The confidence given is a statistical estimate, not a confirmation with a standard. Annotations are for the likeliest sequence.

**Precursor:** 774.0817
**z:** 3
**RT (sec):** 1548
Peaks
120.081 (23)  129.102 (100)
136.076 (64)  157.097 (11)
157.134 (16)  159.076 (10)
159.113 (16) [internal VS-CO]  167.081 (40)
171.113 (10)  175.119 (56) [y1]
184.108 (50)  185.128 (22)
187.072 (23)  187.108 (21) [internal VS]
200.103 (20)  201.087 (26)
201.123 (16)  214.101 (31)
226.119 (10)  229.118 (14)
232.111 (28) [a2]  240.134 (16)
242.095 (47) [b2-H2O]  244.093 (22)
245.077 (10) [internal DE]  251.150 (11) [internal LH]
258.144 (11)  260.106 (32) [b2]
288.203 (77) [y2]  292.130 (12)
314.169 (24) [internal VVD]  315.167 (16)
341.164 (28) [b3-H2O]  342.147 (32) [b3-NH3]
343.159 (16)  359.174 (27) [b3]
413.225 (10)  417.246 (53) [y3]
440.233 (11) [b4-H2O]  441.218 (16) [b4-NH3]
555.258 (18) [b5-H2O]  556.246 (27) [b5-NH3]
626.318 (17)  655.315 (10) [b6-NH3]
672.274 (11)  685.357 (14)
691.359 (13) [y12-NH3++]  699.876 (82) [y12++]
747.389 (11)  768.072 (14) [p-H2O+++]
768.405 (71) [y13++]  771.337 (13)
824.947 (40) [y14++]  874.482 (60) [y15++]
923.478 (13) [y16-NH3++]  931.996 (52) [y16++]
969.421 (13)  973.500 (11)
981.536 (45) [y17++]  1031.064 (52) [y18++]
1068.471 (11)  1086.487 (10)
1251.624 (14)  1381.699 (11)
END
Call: QMVVDVLHPNRANVSKDELR
Match probability: 0.99
Mods: none | Formula: C98H166N32O31S | Calculated mass: 2319.2117 Da | Precursor error: +5.0 ppm | Bonds covered: 10 of 19 | Observed mass: 2319.223 Da

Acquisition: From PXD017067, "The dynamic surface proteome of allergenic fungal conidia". Experimental condition: organism: Alternaria alternata; material: resting conidia. Digest: trypsin. Instrument | Q Exactive.